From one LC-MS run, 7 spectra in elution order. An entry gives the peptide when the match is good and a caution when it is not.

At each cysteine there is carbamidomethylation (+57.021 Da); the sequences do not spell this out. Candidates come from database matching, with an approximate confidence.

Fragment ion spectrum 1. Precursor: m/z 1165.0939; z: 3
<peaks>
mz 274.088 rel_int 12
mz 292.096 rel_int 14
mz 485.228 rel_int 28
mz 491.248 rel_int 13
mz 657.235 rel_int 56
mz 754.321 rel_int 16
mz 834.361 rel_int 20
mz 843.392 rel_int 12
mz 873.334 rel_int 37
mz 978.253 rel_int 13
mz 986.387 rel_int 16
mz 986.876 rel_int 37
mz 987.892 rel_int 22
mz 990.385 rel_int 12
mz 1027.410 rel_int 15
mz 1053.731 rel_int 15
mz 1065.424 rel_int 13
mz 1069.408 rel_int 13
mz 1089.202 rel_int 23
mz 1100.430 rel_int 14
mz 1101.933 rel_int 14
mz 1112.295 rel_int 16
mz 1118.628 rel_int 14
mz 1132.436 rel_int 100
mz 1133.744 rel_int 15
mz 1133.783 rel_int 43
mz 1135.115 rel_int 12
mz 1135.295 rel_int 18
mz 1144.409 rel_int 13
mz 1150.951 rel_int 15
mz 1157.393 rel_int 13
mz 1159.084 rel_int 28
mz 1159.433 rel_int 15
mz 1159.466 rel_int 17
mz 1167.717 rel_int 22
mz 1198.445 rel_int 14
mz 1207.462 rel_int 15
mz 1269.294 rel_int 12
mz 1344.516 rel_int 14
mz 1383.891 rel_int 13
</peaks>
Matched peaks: b4 485.228 | b7 754.321 | b15 2+ 873.334 | b17 2+ 986.387 | y17-H3PO4 2+ 990.385 | b19-H3PO4 2+ 1069.408 | parent-H3PO4 3+ 1132.436 | parent-H2O 3+ 1159.084 | parent-NH3 3+ 1159.433
Proposed peptides:
* RCPAPGDTQHS(+79.97)EEAEPEPS(+79.97)QEAES(+79.97)GSWER [less likely, 15%]
* RCPAPGDTQHS(+79.97)EEAEPEPS(+79.97)QEAESGS(+79.97)WER [less likely, 10%]
* RCPAPGDTQHS(+79.97)EEAEPEPSQEAES(+79.97)GS(+79.97)WER [less likely, 10%]
* RCPAPGDT(+79.97)QHSEEAEPEPS(+79.97)QEAES(+79.97)GSWER [less likely, 5%]
These differ only in where the modification sits.

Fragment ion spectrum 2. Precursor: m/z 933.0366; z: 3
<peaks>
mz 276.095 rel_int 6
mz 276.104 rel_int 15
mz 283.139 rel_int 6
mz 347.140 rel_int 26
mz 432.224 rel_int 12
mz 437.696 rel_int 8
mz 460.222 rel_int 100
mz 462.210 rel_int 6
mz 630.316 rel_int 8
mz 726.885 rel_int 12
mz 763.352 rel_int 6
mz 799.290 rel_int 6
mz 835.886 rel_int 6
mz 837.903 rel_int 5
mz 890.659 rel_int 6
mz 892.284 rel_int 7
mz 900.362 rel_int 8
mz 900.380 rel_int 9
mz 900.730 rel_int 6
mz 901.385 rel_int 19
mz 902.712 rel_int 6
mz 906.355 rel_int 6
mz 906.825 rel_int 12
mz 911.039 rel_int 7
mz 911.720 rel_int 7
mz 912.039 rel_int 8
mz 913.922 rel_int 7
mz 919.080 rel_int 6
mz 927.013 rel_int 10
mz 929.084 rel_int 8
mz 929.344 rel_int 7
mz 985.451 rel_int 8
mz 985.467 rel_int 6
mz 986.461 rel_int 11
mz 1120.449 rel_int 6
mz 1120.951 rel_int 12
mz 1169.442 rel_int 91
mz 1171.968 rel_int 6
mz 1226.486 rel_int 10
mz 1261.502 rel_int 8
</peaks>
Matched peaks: b2 276.104 | b3-CH4SO 283.139 | b3 347.140 | a4 432.224 | y7 2+ 437.696 | b4 460.222 | y5 630.316 | parent-H3PO4 3+ 900.380 | y15 2+ 906.825 | b9 985.467 | y20-H3PO4 2+ 1120.449 | y20-H3PO4 2+ M+1 1120.951 | y20 2+ 1169.442 | y22 2+ 1261.502
Proposed peptides:
* M(+15.99)QAIPEDAIPEES(+79.97)GDEDEDDPDKR [highly likely, 90%]

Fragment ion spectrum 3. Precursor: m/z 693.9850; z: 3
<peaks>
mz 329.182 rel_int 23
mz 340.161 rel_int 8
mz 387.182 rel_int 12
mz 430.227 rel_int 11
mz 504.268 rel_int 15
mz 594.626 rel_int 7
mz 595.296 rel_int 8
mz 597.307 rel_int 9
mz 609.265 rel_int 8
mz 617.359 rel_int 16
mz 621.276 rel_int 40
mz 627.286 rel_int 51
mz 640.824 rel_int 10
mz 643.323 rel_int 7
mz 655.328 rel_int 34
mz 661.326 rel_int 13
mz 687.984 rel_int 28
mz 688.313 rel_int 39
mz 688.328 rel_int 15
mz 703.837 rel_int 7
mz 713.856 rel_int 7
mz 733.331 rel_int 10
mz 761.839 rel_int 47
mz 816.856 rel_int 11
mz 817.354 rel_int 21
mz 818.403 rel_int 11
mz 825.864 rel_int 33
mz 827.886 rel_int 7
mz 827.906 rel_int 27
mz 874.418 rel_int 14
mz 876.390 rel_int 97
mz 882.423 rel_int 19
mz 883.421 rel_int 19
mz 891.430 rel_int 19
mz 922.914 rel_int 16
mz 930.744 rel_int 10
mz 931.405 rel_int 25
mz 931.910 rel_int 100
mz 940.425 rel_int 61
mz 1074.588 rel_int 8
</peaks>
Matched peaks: b3 329.182 | y3-H2O 387.182 | b4 430.227 | y4 504.268 | b6-H2O 597.307 | y5 617.359 | y16 3+ 627.286 | y11-H3PO4 2+ 640.824 | parent-H3PO4 3+ 661.326 | parent-H2O 3+ 687.984 | parent-NH3 3+ 688.313 | y12 2+ 733.331 | y13 2+ 761.839 | y14-H2O 2+ 816.856 | y14-NH3 2+ 817.354 | y14 2+ 825.864 | y15 2+ 876.390 | y16-H3PO4 2+ 891.430 | y16-H2O 2+ 931.405 | y16-NH3 2+ 931.910 | y16 2+ 940.425
Proposed peptides:
* SLQTQGSSHET(+79.97)LNIVEEK [more likely than not, 80%]
* SLQTQGSS(+79.97)HETLNIVEEK [less likely, 10%]
These differ only in where the modification sits.

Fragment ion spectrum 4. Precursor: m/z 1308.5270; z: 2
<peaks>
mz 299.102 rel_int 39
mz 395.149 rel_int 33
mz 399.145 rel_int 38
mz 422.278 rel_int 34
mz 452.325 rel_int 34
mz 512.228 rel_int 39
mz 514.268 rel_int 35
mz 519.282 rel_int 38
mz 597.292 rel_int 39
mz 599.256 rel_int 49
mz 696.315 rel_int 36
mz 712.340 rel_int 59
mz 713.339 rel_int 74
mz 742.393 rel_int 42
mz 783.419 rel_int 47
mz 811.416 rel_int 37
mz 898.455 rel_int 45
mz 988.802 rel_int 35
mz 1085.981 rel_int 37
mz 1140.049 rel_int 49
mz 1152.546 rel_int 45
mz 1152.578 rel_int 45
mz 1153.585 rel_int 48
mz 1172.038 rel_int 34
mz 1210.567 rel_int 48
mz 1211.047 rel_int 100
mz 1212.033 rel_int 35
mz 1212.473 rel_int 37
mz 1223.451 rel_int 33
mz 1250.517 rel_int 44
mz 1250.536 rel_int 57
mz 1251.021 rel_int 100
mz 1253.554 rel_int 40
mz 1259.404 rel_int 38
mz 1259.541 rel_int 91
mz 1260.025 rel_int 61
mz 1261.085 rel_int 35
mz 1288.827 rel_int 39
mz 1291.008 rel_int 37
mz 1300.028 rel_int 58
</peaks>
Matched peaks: b4-H2O 395.149 | y3 422.278 | b5 512.228 | b6 599.256 | b7 712.340 | a8 783.419 | b8 811.416 | b9 898.455 | b13-H3PO4 1152.546 | b13 1250.517 | parent-H3PO4 2+ 1259.541 | parent-NH3 2+ 1300.028
Proposed peptides:
* HGSMVSLVSGAS(+79.97)GYS(+79.97)ATSTSS(+79.97)FKK [less likely, 30%]
* HGSMVSLVSGASGY(+79.97)S(+79.97)ATSTSS(+79.97)FKK [less likely, 10%]
* HGSMVSLVSGAS(+79.97)GYS(+79.97)ATS(+79.97)TSSFKK [less likely, 10%]
* HGSMVSLVSGAS(+79.97)GYS(+79.97)ATSTS(+79.97)SFKK [less likely, 10%]
These differ only in where the modification sits.

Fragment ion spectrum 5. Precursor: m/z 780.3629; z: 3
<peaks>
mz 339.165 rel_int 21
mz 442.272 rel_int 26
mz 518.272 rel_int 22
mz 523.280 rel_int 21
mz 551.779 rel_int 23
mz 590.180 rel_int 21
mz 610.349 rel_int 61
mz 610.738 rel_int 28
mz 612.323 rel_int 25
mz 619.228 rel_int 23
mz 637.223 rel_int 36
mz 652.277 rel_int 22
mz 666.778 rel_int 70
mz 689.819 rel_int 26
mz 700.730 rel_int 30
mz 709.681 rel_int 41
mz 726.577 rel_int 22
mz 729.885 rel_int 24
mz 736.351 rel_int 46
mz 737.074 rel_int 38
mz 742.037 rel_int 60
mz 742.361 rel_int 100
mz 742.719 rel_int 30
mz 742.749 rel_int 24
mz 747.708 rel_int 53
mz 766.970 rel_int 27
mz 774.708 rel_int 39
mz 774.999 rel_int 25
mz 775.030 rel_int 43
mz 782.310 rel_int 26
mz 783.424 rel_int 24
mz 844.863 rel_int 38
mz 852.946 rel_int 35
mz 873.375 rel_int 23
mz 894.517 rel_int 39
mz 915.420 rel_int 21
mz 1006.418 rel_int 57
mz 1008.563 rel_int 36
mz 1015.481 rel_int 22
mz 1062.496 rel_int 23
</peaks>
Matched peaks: b5-H2O 619.228 | b5 637.223 | y18 3+ 709.681 | y13-H2O 2+ 729.885 | parent-H3PO4 3+ 747.708 | parent-NH3 3+ 774.708 | y8 894.517 | y9 1008.563
Proposed peptides:
* DPS(+79.97)RTPEEEPLNLEGLVAHR [less likely, 30%]
* DPSRT(+79.97)PEEEPLNLEGLVAHR [less likely, 25%]
These differ only in where the modification sits.

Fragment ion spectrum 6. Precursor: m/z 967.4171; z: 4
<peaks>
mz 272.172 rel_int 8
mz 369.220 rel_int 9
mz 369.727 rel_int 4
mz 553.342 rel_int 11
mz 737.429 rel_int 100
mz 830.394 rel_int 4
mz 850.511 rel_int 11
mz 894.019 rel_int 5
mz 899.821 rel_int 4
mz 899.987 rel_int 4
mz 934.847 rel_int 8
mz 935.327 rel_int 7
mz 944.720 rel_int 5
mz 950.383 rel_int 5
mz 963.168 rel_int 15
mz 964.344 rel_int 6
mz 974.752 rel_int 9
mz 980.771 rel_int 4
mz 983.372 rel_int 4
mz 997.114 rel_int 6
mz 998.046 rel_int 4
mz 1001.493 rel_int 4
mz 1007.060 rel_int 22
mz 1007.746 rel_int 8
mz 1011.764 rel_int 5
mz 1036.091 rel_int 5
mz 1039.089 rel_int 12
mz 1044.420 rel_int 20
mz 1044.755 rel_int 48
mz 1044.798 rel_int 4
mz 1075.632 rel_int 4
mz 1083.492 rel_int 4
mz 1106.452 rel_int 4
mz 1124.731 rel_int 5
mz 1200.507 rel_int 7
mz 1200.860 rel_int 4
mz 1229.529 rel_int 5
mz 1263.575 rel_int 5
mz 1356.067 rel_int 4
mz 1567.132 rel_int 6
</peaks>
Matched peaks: y2 272.172 | y7 2+ 369.220 | y5 553.342 | y7 737.429 | y8 850.511 | b27 3+ 950.383 | parent-NH3 4+ 963.168 | y11 1075.632
Proposed peptides:
* TS(+79.97)LS(+79.97)SLRSEHSNGTVAPDSPAS(+79.97)PASDGPALPSPAIPR [less likely, 5%]
* TS(+79.97)LS(+79.97)SLRSEHSNGTVAPDS(+79.97)PASPASDGPALPSPAIPR [less likely, 5%]
* T(+79.97)S(+79.97)LSSLRSEHSNGTVAPDSPAS(+79.97)PASDGPALPSPAIPR [less likely, 5%]
* T(+79.97)SLS(+79.97)SLRSEHSNGTVAPDSPAS(+79.97)PASDGPALPSPAIPR [less likely, 5%]
These differ only in where the modification sits.

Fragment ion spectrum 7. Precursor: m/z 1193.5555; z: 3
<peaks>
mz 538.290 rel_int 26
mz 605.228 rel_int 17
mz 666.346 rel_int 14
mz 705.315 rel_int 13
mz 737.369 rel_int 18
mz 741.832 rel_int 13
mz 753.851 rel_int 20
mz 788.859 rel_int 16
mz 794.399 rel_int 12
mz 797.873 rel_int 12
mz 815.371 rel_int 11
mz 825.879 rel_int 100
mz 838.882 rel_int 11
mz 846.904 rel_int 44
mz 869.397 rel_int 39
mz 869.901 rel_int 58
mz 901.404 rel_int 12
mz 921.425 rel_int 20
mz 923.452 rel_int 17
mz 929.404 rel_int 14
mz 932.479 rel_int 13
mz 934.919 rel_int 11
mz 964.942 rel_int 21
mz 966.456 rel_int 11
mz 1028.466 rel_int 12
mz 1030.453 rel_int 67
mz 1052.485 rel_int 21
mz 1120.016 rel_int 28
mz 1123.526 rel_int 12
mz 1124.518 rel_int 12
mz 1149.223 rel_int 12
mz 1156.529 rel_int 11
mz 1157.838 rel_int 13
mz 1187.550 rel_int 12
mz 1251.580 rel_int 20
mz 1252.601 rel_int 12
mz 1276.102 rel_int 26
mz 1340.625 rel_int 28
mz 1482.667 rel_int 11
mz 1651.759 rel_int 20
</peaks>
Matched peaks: y4 538.290 | b6 605.228 | y5 666.346 | y13 2+ 741.832 | y6 794.399 | b8 815.371 | y15 2+ 825.879 | y16 2+ 869.397 | y16 2+ M+1 869.901 | y7 923.452 | b9 929.404 | b10-H3PO4 932.479 | y17 2+ 934.919 | b10 1030.453 | y8 1052.485 | y21 2+ 1120.016 | y9 1123.526 | parent-H2O 3+ 1187.550 | y10 1251.580 | b13 1340.625 | y13 1482.667
Proposed peptides:
* SVPS(+79.97)PGPLNTPVNPSSVMSPAGSSQAEEQQYLDK [more likely than not, 75%]
* S(+79.97)VPSPGPLNTPVNPSSVMSPAGSSQAEEQQYLDK [less likely, 15%]
These differ only in where the modification sits.

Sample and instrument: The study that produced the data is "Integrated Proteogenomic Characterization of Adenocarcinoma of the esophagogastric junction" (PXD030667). The sample was taken from Homo sapiens. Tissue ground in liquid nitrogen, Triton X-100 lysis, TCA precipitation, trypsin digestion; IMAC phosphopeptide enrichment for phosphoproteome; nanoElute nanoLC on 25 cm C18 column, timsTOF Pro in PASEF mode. Proteins were cut into peptides with trypsin.